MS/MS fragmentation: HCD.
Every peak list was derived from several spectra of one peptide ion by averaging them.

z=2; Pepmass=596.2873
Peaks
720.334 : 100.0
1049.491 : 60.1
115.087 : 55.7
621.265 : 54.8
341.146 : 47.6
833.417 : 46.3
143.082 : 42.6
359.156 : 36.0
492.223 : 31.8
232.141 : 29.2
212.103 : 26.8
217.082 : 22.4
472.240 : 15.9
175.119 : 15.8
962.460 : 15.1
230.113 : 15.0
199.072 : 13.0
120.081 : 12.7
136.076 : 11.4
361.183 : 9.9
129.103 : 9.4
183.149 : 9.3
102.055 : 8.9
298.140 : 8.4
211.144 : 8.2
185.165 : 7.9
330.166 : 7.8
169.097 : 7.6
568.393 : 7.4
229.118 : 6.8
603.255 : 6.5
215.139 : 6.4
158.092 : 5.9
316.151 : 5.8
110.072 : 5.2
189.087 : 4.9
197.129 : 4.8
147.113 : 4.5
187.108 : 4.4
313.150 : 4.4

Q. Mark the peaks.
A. 175.119 y1 +R, 232.141 y2 +G, 361.183 y3 +E, 492.223 y4 +M, 621.265 y5 +E, 720.334 y6 +V, 833.417 y7 +I, 962.460 y8 +E, 1049.491 y9 +S, 143.082 b1 +(carb)-V, 230.113 b2 +S, 359.156 b3 +E, 472.240 b4 +I, 158.092 y1-NH3, 603.255 y5-H2O, 212.103 b2-H2O, 341.146 b3-H2O, 115.087 a1, 189.087 internal-SE-CO, 199.072 internal-SE-H2O, 217.082 internal-SE, 229.118 internal-VE, 330.166 internal-SEI, 102.055 Imm-E

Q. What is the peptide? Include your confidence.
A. (carb)-VSEIVEMEGR (99%)

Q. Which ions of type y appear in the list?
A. y1, y2, y3, y4, y5, y6, y7, y8 and y9.

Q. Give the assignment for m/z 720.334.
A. The ion y6 gives the peak at m/z 720.334; it corresponds to the last 6 residues (VEMEGR), charge 1+.

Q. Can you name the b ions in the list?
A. b1, b2, b3 and b4.

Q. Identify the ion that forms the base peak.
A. That peak, m/z 720.334, is y6: the last 6 residues (VEMEGR), charge 1+.